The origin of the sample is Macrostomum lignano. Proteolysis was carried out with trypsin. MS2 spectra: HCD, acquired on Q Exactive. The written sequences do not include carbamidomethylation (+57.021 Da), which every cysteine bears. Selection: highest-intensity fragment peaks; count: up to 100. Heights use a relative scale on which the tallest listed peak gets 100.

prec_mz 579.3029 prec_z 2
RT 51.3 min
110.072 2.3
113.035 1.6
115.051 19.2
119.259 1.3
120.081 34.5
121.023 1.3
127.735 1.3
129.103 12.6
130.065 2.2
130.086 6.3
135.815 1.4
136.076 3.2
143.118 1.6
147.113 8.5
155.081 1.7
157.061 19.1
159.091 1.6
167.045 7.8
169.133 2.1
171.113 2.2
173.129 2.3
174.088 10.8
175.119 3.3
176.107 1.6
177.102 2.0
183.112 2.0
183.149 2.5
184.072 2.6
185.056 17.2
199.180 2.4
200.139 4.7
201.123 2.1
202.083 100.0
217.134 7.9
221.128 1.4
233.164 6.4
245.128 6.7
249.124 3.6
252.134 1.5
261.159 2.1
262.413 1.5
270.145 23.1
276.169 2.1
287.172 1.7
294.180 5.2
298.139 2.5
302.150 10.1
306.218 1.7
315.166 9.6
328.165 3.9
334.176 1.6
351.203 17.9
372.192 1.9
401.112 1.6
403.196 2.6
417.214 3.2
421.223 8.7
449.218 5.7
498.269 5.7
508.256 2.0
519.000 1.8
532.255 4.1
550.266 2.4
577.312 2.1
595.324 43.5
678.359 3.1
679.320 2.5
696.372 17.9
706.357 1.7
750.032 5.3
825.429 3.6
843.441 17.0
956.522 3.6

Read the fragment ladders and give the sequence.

Neutral precursor mass: 1156.591 Da, from m/z 579.3029 at charge 2+.

Here is the y series, read from the C-terminus and starting from water plus a proton (19.018):
y1 147.113: +128.095 = K
y2 294.180: +147.067 = F
y3 351.203: +57.023 = G
y4 498.269: +147.066 = F
y5 595.324: +97.055 = P
y6 696.372: +101.048 = T
y7 843.441: +147.069 = F
y8 956.522: +113.081 = L/I
Difference between MH+ and the last y ion: 201.08 = tentatively N + S, order unknown

b ladder (N-terminus first), start = proton (1.007):
b2 202.083: +201.076 = tentatively N + S, order unknown
b3 315.166: +113.083 = L/I

Combined: {201.076}LFTPFGFK. These steps give only the mass of each gap. Any L could be I.

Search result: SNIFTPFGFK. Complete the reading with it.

- SN: calculated 201.075, observed 201.076
The whole peptide comes to 1156.592 Da, against 1156.591 measured.

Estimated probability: 0.99
Peak assignments:
147.113 y1
294.180 y2
351.203 y3
498.269 y4
595.324 y5
696.372 y6
843.441 y7
956.522 y8
202.083 b2
315.166 b3
129.103 y1-H2O
130.086 y1-NH3
276.169 y2-H2O
334.176 y3-NH3
678.359 y6-H2O
825.429 y7-H2O
184.072 b2-H2O
185.056 b2-NH3
298.139 b3-NH3
174.088 a2
287.172 a3
217.134 int PF-CO
221.128 int FT-CO
233.164 int IF-CO
245.128 int PF
249.124 int FT
261.159 int IF
302.150 int PFG
403.196 int TPFG
449.218 int PFGF
120.081 F immonium